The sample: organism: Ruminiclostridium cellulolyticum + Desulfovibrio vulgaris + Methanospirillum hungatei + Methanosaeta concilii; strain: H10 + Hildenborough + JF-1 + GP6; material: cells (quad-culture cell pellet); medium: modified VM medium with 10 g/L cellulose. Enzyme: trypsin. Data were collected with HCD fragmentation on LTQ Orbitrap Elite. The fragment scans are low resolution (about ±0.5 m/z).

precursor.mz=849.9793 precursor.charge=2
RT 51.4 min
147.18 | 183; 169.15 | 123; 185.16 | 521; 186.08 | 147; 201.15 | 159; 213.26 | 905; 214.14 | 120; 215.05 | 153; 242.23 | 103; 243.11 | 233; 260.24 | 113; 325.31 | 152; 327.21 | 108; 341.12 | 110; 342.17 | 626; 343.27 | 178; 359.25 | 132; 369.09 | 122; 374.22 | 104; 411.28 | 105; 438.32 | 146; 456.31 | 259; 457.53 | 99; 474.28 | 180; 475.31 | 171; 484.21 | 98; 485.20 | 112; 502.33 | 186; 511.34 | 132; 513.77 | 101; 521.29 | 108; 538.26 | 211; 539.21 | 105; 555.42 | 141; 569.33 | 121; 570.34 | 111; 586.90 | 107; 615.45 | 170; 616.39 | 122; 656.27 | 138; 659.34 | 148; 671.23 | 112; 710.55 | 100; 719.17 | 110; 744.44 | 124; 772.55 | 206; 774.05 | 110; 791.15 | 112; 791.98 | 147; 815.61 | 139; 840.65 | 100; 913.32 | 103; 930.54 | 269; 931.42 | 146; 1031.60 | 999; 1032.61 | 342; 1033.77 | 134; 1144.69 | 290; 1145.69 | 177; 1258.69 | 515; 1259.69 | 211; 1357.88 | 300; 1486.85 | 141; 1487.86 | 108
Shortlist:
1. VLEVNITDAELQ(deam)LLK: 55%
Peak identities: 147.18 -> y1, 260.24 -> y2, 502.33 -> y4, 615.45 -> y5, 744.44 -> y6, 815.61 -> y7, 930.54 -> y8, 1031.60 -> y9, 1144.69 -> y10, 1258.69 -> y11, 1357.88 -> y12, 1486.85 -> y13, 213.26 -> b2, 342.17 -> b3, 555.42 -> b5, 242.23 -> y2-H2O, 538.26 -> b5-NH3, 185.16 -> a2, 931.42 -> y8 M+1, 1032.61 -> y9 M+1, 1145.69 -> y10 M+1, 1259.69 -> y11 M+1, 1487.86 -> y13 M+1